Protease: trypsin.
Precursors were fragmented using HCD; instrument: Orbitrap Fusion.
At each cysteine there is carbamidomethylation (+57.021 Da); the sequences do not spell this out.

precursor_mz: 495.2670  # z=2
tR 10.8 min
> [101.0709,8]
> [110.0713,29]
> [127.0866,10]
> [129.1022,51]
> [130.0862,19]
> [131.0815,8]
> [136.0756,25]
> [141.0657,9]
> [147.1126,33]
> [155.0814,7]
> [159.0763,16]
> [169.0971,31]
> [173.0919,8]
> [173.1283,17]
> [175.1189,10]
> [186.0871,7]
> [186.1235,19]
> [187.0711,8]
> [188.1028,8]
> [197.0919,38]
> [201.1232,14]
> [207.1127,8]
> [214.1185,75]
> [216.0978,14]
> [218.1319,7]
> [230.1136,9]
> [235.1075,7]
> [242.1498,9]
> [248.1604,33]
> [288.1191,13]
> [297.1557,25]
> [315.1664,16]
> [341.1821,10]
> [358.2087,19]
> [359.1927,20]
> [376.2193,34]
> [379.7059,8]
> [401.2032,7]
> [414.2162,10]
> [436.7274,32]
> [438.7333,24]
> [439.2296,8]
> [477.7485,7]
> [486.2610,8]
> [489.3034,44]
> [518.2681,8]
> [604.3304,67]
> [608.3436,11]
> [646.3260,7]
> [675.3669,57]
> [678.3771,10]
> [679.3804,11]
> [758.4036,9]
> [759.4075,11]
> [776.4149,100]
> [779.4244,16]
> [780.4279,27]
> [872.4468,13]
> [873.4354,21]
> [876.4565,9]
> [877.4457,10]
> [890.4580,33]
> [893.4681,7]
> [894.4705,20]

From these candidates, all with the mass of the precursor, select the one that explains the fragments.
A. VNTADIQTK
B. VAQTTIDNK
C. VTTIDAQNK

A
Totals of matched b and y ions: 10 for A, 2 for B and 3 for C.

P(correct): 0.99
Interpreted peaks: Q immonium = 101.0709, y1-H2O = 129.1022, y1-NH3 = 130.0862, y1 = 147.1126, internal TA-H2O = 155.0814, internal AD-CO = 159.0763, internal TA = 173.0919, a2 = 186.1235, internal AD = 187.0711, internal NT-CO = 188.1028, b2-NH3 = 197.0919, b2 = 214.1185, internal NT = 216.0978, internal QT = 230.1136, internal IQ = 242.1498, y2 = 248.1604, internal TAD = 288.1191, b3-H2O = 297.1557, b3 = 315.1664, y3-H2O = 358.2087, y3-NH3 = 359.1927, y3 = 376.2193, y7-H2O^2 = 379.7059, internal TADI = 401.2032, y8-H2O^2 = 436.7274, parent-H2O^2 = 486.2610, y4 = 489.3034, y5 = 604.3304, y6 = 675.3669, y7-H2O = 758.4036, y7 = 776.4149, y8-H2O = 872.4468, y8-NH3 = 873.4354, y8 = 890.4580